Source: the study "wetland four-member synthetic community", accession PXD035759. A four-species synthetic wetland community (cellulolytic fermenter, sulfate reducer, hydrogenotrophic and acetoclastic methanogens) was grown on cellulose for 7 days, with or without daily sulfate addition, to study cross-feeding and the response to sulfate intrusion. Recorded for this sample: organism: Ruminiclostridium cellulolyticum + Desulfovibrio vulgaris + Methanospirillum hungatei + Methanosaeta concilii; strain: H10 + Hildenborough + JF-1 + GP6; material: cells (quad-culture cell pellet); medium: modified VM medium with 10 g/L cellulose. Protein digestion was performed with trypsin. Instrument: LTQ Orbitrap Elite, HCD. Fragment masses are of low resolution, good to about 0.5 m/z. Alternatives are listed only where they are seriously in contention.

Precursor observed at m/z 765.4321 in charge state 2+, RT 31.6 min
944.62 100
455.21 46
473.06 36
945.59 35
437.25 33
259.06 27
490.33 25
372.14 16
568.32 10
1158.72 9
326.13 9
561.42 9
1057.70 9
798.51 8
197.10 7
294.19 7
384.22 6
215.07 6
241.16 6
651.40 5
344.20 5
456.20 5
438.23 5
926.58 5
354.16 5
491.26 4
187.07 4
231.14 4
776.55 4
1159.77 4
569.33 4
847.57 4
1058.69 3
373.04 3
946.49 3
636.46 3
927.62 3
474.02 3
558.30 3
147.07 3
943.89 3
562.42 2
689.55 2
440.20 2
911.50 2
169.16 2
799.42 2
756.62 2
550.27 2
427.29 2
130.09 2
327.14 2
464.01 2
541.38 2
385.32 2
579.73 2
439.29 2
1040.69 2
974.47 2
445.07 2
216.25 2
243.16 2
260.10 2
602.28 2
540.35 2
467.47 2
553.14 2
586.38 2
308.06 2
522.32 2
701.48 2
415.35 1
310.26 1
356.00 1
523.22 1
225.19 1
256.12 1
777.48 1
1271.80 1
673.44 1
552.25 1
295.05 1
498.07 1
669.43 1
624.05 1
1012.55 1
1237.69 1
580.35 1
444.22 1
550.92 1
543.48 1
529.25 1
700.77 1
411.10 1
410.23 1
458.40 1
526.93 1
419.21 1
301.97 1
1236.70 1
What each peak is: 130.09: y1-NH3 | 147.07: y1 | 231.14: a2 | 241.16: b2-H2O | 259.06: b2 | 294.19: y2 | 344.20: a3 | 354.16: b3-H2O | 372.14: b3 | 373.04: b3 isotope | 455.21: b4-H2O | 473.06: y9++ or b4 | 490.33: y4 | 491.26: y4 isotope | 558.30: a5 | 561.42: y5 | 562.42: y5 isotope | 568.32: b5-H2O | 569.33: b5-H2O isotope | 636.46: y12++ | 689.55: y6 | 756.62: parent-H2O++ | 776.55: y7 | 777.48: y7 isotope | 847.57: y8 | 926.58: y9-H2O | 944.62: y9 | 945.59: y9 isotope | 1057.70: y10 | 1058.69: y10 isotope | 1158.72: y11 | 1159.77: y11 isotope
Top candidate: EEITIPASKAPVFK
How sure: 99%
Mass error: -0.3 ppm
Intensity explained: 68%